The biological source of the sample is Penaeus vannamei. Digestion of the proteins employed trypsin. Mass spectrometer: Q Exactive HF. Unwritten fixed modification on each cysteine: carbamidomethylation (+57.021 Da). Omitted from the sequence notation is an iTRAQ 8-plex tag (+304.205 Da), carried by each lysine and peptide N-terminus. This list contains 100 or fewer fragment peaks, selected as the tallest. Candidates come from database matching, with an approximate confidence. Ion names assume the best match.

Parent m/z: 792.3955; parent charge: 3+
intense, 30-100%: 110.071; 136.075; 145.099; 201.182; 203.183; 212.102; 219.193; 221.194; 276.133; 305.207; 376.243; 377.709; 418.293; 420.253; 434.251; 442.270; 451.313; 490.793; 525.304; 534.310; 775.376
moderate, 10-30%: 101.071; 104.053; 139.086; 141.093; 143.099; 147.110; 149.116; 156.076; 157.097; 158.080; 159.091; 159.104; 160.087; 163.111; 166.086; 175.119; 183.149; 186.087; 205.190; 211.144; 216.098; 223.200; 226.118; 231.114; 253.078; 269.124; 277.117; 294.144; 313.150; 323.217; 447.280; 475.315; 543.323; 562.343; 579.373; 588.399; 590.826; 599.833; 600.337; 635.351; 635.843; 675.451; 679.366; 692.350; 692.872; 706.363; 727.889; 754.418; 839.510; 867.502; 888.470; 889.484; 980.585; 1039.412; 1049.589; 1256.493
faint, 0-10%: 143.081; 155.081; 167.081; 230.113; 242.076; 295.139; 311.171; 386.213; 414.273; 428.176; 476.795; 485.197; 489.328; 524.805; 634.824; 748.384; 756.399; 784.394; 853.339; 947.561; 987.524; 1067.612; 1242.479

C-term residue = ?
Phenylalanine (F).

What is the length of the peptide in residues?
Its length is 21 residues.

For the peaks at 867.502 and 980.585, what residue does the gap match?
Measured gap 113.083 versus residue mass 113.084: a match to leucine or isoleucine (L/I).

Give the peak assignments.
101.071,Imm-Q
104.053,Imm-M
110.071,Imm-H
166.086,y1
212.102,internal-GPG
226.118,internal-AGP
269.124,internal-GPN
276.133,y2-H2O
277.117,y2-NH3
294.144,y2
295.139,internal-PNT-H2O
313.150,internal-PNT
377.709,b5++
414.273,a1
434.251,b6++
442.270,b1
490.793,b7++
525.304,b2-H2O
534.310,b8++
543.323,b2
590.826,b9-H2O++
599.833,b9++
600.337,b3
635.351,b10++
727.889,b12++
754.418,b5
756.399,b13++
867.502,b6
980.585,b7
1049.589,b8-H2O
1067.612,b8

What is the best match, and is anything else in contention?
  HTGPGILSMANAGPNTNGSQF: 0.99

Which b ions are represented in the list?
b1, b2, b3, b5, b6, b7, b8, b9, b10, b12 and b13.

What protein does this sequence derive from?
Peptidyl-prolyl cis-trans isomerase (C7M84_011528, A0A423T168), residues 121 to 141 (shared; other genes: 2).

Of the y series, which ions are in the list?
y1 and y2.

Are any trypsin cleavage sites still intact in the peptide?
It has none.